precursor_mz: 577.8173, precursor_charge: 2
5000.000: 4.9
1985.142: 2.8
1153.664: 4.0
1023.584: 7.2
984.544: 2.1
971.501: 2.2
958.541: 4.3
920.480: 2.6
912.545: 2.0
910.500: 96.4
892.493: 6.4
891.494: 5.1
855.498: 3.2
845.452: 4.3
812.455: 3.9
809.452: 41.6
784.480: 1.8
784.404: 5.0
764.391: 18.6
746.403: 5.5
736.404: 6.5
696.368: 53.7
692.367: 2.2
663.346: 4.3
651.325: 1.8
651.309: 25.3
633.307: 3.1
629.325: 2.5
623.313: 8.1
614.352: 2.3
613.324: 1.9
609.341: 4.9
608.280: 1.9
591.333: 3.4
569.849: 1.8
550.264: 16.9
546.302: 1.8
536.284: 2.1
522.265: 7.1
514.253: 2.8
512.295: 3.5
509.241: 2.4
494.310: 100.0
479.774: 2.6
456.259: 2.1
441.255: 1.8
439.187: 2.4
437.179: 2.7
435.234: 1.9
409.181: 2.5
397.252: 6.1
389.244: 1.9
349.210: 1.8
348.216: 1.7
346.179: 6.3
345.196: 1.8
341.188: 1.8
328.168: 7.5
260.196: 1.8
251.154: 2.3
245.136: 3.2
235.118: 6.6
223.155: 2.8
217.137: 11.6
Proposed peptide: MITISDPHIK - 0.99
Molecular formula: C51H87N13O15S; Monoisotopic mass: 1153.6165 Da; Error: +3.0 ppm; Matched intensity: 66%; Bond coverage: 8 of 9; Order not fixed by the main ion series: I9-K10
Peak identities:
260.196  y2
397.252  y3
494.310  y4
609.341  y5
696.368  y6
809.452  y7
910.500  y8
1023.584  y9
512.295  y9++
245.136  b2
346.179  b3
546.302  b5
591.333  y5-H2O
892.493  y8-H2O
328.168  b3-H2O
441.255  b4-H2O
217.137  a2
235.118  internal-PH
437.179  internal-SDPH

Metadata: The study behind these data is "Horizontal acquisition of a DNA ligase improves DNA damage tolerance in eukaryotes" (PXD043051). The sample was sourced from Adineta vaga. Sample conditions: material: whole animal soluble protein extract. Digestion: trypsin. The measurements were made on timsTOF Pro.